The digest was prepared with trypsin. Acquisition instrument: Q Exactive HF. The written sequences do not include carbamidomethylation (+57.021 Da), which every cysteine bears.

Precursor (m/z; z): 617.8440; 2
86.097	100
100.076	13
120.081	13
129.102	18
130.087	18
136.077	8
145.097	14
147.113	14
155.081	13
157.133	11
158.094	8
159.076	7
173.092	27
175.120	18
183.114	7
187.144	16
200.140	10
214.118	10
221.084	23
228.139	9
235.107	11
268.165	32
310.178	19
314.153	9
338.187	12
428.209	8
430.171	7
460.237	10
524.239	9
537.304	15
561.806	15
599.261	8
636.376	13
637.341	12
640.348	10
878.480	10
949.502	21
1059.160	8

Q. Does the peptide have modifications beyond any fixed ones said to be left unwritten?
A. No.

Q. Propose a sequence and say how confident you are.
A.
#1 ATIANQVNLYK (prob. 0.99)

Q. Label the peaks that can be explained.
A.
86.097  Imm-L/I
129.102  y1-H2O
130.087  y1-NH3
136.077  Imm-Y
145.097  a2
147.113  y1
155.081  b2-H2O
173.092  b2
214.118  int(VN)
268.165  b3-H2O
310.178  y2
537.304  y4
636.376  y5
878.480  y7
949.502  y8

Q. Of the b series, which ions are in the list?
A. b2.

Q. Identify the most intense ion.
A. Peak m/z 86.097 -> Imm-L/I: the immonium ion of leucine or isoleucine.

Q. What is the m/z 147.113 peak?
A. Assignment for m/z 147.113: y1, i.e. the last residue (K), charge 1+.